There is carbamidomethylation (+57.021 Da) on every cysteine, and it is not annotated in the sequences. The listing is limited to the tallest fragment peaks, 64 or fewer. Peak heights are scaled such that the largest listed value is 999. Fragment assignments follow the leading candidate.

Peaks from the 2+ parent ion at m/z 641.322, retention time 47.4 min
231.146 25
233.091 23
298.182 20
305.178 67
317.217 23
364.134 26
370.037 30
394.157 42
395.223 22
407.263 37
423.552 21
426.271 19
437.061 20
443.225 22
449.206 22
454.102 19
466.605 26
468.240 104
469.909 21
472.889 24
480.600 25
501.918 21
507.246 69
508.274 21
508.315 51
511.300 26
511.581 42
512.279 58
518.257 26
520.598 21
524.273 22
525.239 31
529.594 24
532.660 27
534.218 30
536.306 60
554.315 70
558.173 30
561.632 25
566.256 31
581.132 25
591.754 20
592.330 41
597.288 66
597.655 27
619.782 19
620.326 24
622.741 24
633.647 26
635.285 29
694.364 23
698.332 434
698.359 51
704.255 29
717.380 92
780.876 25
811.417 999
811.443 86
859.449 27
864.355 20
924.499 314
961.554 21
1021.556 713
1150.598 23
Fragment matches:
305.178,y3 +SAK
468.240,y4 +Y
597.288,y5 +E
698.332,y6 +T
811.417,y7 +I
924.499,y8 +I
1021.556,y9 +P
1150.598,y10 +E
233.091,a2
394.157,TEY internal
507.246,ITEY internal
554.315,PIITE internal
717.380,PIITEY internal
Likeliest peptide: MEPIITEYSAK, very high, 99%
Theoretical neutral mass: 1280.6322 Da | Share of listed intensity explained: 67% | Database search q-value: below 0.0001 | Protein match: Apolipoprotein A-Ib (apoa1b, A0A8C9ZIM2) | Neutral mass: 1280.629 Da | Order not shown by the fragments: S9-K11

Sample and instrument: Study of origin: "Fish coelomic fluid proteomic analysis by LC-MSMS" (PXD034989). Enzymatic digestion was performed using trypsin. Analysis was carried out on timsTOF Pro.